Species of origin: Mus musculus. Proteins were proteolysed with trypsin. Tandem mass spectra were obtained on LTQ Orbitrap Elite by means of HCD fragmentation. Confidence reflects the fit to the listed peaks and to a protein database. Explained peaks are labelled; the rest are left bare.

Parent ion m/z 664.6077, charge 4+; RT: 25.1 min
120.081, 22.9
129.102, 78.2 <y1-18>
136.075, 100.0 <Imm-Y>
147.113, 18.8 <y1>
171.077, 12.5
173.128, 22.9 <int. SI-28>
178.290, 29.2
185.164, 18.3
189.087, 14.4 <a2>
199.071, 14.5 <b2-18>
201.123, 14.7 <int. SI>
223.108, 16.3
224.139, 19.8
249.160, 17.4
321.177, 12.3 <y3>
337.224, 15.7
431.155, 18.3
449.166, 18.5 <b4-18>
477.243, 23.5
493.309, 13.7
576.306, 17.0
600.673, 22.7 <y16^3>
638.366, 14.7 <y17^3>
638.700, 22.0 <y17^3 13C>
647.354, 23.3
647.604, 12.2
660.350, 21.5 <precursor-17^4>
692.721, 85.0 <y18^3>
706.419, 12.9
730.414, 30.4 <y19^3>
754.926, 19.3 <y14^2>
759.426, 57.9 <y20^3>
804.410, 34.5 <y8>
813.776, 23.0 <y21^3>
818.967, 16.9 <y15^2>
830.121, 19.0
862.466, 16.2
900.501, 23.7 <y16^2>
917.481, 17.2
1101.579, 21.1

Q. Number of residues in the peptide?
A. Residues: 23.

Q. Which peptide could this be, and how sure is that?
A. ESYSIYIYKVLKQVHPDTGISSK
Confidence: confident

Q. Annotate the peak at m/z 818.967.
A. m/z 818.967 is y15^2: the last 15 residues (KVLKQVHPDTGISSK), charge 2+.

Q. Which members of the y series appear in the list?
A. y1, y3, y8, y14, y15, y16, y17, y18, y19, y20 and y21.